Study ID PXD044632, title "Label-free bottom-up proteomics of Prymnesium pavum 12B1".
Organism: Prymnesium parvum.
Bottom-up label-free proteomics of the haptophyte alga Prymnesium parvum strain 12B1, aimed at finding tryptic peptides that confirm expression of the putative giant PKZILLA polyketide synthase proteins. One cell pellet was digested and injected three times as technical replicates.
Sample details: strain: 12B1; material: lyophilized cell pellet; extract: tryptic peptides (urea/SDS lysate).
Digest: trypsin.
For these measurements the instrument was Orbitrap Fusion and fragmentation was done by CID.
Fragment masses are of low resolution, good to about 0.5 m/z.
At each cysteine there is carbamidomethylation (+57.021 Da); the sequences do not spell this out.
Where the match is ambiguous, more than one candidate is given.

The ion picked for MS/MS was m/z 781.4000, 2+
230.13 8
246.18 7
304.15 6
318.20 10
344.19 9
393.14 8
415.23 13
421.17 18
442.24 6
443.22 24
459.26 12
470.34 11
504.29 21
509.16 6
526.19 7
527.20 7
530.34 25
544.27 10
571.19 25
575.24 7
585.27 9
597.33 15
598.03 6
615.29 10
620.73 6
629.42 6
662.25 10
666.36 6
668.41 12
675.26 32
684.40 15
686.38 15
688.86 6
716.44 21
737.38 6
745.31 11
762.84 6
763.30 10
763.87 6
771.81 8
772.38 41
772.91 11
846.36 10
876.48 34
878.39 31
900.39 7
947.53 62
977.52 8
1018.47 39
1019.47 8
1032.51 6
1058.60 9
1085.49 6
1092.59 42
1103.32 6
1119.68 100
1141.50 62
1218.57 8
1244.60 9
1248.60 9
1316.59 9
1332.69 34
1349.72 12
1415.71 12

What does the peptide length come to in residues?
Length: 15 residues.

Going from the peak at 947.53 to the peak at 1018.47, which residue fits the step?
The spacing of 70.94 matches alanine (A), whose residue mass is 71.04.

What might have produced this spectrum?
TQNVTAACSVANVVK 99%

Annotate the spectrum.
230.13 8 b2
246.18 7 y2
304.15 6 none
318.20 10 none
344.19 9 b3
393.14 8 none
415.23 13 a4
421.17 18 none
442.24 6 y4-NH3
443.22 24 b4
459.26 12 y4
470.34 11 none
504.29 21 none
509.16 6 none
526.19 7 b5-H2O
527.20 7 b5-NH3
530.34 25 y5
544.27 10 b5
571.19 25 none
575.24 7 none
585.27 9 none
597.33 15 b6-H2O
598.03 6 none
615.29 10 b6
620.73 6 none
629.42 6 y6
662.25 10 none
666.36 6 none
668.41 12 b7-H2O
675.26 32 none
684.40 15 none
686.38 15 b7
688.86 6 none
716.44 21 y7
737.38 6 none
745.31 11 none
762.84 6 none
763.30 10 none
763.87 6 none
771.81 8 none
772.38 41 precursor-H2O^2+
772.91 11 none
846.36 10 b8
876.48 34 y8
878.39 31 none
900.39 7 none
947.53 62 y9
977.52 8 none
1018.47 39 y10
1019.47 8 y10 13C
1032.51 6 b10
1058.60 9 none
1085.49 6 b11-H2O
1092.59 42 none
1103.32 6 none
1119.68 100 y11
1141.50 62 none
1218.57 8 y12
1244.60 9 none
1248.60 9 none
1316.59 9 b13
1332.69 34 y13
1349.72 12 none
1415.71 12 b14

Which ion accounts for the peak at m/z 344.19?
The ion observed at m/z 344.19 is b3. It represents the first 3 residues (TQN), charge 1+.

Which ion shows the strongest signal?
The ion observed at m/z 1119.68 is y11. It represents the last 11 residues (TAACSVANVVK), charge 1+.